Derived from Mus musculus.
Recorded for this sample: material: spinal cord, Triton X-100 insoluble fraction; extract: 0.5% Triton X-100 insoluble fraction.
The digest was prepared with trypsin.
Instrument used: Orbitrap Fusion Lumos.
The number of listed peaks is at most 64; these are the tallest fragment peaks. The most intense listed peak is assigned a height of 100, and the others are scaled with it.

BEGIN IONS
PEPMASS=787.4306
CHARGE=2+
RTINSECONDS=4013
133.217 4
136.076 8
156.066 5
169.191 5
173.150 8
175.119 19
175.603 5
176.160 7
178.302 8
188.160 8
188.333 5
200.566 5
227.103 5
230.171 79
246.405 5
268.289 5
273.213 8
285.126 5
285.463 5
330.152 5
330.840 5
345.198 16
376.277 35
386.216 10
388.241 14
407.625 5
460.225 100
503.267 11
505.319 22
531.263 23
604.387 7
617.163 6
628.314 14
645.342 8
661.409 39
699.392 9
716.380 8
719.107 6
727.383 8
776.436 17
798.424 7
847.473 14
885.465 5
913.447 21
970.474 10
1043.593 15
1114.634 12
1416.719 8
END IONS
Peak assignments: 230.17 (whole tag), 345.20 (b1), 376.28 (y1), 460.23 (b2), 503.27 (a3), 505.32 (y2), 531.26 (b3), 604.39 (y3), 628.31 (b4), 661.41 (y4), 699.39 (a5), 727.38 (b5), 776.44 (y5), 798.42 (b6), 847.47 (y6), 913.45 (b7), 970.47 (b8), 1043.59 (y8), 1114.63 (y9)
Best hit: [TMT6plex]-DDAPVADGVEK[TMT6plex] (0.99)
Calculated monoisotopic mass: 1572.8401 Da
Precursor mass error: +4.2 ppm
Explained intensity: 70%
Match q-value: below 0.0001
From protein: Neuromodulin (Gap43, P06837)
Protein positions: 70-80
Observed mass: 1572.847 Da